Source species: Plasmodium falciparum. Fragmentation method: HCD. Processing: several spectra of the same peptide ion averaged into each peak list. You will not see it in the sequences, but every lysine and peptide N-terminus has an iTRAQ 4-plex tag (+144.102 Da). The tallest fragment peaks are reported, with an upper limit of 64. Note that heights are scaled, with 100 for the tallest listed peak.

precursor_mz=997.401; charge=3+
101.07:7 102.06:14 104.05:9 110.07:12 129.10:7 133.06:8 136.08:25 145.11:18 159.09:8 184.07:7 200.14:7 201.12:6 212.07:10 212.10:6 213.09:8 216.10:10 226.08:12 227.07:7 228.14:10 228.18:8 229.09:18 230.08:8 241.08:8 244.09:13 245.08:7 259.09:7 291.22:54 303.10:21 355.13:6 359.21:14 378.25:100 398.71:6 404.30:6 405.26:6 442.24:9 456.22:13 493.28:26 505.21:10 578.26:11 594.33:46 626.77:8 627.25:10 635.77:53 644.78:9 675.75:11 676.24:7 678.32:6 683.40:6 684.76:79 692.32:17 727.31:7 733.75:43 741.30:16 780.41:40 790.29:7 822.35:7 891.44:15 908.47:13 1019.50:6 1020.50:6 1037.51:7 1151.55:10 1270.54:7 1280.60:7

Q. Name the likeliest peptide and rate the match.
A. VDT[+79.9663]RES[+79.9663]DEDDLMENEQWTDSK
Posterior probability: 0.99

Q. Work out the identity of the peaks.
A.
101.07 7 imm Q
102.06 14 imm E
104.05 9 imm M
110.07 12 unassigned
129.10 7 unassigned
133.06 8 unassigned
136.08 25 unassigned
145.11 18 cleaved tag
159.09 8 imm W
184.07 7 unassigned
200.14 7 unassigned
201.12 6 unassigned
212.07 10 unassigned
212.10 6 unassigned
213.09 8 unassigned
216.10 10 internal EN-CO
226.08 12 internal EN-H2O
227.07 7 internal DE-H2O
228.14 10 unassigned
228.18 8 unassigned
229.09 18 unassigned
230.08 8 unassigned
241.08 8 unassigned
244.09 13 internal EN
245.08 7 internal DE
259.09 7 unassigned
291.22 54 y1
303.10 21 unassigned
355.13 6 unassigned
359.21 14 b2
378.25 100 y2
398.71 6 unassigned
404.30 6 unassigned
405.26 6 unassigned
442.24 9 b3-H3PO4
456.22 13 unassigned
493.28 26 y3
505.21 10 b7-H3PO4++
578.26 11 unassigned
594.33 46 y4
626.77 8 unassigned
627.25 10 b9-H3PO4++
635.77 53 unassigned
644.78 9 unassigned
675.75 11 unassigned
676.24 7 unassigned
678.32 6 b4-H2O
683.40 6 unassigned
684.76 79 b10-H3PO4++
692.32 17 unassigned
727.31 7 unassigned
733.75 43 b10++
741.30 16 b11-H3PO4++
780.41 40 y5
790.29 7 b11++
822.35 7 unassigned
891.44 15 y6-NH3
908.47 13 y6
1019.50 6 y7-H2O
1020.50 6 y7-H2O iso1
1037.51 7 y7
1151.55 10 y8
1270.54 7 unassigned
1280.60 7 y9